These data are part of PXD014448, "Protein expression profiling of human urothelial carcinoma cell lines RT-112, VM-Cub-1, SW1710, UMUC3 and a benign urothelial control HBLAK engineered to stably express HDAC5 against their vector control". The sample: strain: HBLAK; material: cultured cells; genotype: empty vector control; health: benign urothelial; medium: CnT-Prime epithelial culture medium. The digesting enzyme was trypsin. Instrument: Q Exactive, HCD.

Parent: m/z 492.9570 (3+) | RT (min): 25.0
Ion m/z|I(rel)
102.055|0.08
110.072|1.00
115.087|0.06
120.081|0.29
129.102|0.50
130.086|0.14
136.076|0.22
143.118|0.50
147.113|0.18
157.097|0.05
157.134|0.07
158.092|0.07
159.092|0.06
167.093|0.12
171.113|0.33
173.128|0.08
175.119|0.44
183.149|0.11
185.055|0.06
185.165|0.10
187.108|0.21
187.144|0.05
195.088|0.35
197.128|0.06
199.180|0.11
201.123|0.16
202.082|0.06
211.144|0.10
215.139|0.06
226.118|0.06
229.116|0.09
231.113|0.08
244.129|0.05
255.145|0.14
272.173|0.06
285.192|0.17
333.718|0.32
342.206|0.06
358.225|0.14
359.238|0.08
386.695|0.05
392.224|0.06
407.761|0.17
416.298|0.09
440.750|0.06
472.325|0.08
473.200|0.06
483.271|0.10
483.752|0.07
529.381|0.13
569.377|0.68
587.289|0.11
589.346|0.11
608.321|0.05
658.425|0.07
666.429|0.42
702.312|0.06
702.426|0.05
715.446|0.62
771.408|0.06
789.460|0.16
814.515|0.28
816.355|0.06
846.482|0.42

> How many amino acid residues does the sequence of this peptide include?
13 amino acid residues.

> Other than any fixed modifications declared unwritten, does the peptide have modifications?
Negative.

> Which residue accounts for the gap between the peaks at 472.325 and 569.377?
It works out to 97.052, which fits proline (P) (residue mass 97.053).

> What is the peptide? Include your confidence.
NDKDKPLPPLLAR
Confidence in the match: 99%
Could also be: none

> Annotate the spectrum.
{"y1": 175.119, "y3": 359.238, "y4": 472.325, "y5": 569.377, "y5^2": 285.192, "y6": 666.429, "y6^2": 333.718, "b4": 473.200, "y1-NH3": 158.092, "a2": 202.082}
Further peaks fit a co-eluting peptide: HGSLGFLPR, charge 2, m/z 492.28; its peaks: b2 195.088, y2 272.173, y5 589.346, y6 702.426, y7 789.460, y8 846.482